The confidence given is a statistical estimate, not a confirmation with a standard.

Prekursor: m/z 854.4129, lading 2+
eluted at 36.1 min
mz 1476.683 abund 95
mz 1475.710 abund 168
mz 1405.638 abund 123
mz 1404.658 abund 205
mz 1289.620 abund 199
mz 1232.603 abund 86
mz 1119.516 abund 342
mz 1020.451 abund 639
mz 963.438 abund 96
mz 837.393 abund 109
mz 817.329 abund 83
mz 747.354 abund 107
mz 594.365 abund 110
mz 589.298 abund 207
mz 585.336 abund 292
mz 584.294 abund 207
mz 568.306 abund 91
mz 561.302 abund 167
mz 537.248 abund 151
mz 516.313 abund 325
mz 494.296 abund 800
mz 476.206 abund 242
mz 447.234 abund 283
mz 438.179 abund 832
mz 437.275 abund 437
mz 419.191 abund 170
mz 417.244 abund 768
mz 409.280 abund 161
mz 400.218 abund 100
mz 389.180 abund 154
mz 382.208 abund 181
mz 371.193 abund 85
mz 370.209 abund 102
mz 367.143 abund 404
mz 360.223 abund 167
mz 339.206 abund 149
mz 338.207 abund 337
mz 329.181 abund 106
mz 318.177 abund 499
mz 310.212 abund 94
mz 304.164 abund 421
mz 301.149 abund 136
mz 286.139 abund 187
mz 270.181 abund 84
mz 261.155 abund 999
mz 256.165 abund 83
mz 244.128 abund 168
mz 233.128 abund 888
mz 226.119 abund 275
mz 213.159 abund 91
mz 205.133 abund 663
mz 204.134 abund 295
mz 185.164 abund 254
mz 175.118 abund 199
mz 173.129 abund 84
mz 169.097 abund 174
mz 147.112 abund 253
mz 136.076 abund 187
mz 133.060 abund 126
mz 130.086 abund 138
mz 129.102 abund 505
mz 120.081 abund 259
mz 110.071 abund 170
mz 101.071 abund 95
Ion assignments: -
Sequences that fit: unidentified

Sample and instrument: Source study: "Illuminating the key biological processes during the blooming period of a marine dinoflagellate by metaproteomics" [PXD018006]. The biological material was derived from Prorocentrum donghaiense. Recorded for this sample: material: cells (field phytoplankton); setting: coastal sea, dinoflagellate bloom area; extract: tryptic peptides, high-pH reversed-phase fraction. Digestion protease: trypsin. Recorded with HCD fragmentation (instrument: Q Exactive HF).